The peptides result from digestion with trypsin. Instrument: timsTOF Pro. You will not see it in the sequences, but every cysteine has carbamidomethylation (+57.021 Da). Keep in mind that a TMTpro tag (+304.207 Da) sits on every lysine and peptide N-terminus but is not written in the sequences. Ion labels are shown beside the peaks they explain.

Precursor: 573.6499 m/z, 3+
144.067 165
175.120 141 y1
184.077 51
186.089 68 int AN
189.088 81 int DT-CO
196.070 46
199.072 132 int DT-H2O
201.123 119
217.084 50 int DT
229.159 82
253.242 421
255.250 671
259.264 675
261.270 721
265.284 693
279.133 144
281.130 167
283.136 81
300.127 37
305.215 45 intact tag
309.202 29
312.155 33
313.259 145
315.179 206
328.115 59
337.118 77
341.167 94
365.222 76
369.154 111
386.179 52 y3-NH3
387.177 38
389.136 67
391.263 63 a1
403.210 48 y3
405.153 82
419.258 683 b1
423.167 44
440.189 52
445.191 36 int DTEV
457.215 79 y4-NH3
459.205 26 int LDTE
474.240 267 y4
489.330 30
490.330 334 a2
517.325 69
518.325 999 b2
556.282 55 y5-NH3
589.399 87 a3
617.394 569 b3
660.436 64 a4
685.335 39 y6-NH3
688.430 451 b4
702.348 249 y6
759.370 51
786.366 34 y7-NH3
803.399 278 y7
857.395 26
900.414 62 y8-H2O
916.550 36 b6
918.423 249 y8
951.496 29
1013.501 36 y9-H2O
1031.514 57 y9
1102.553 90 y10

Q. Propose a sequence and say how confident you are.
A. {"NVVALDTEVANNR": "99%"}

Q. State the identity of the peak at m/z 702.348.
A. The ion y6 accounts for m/z 702.348: the last 6 residues (EVANNR), charge 1+.

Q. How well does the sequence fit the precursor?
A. Theoretical m/z 573.6501; mass error -0.3 ppm.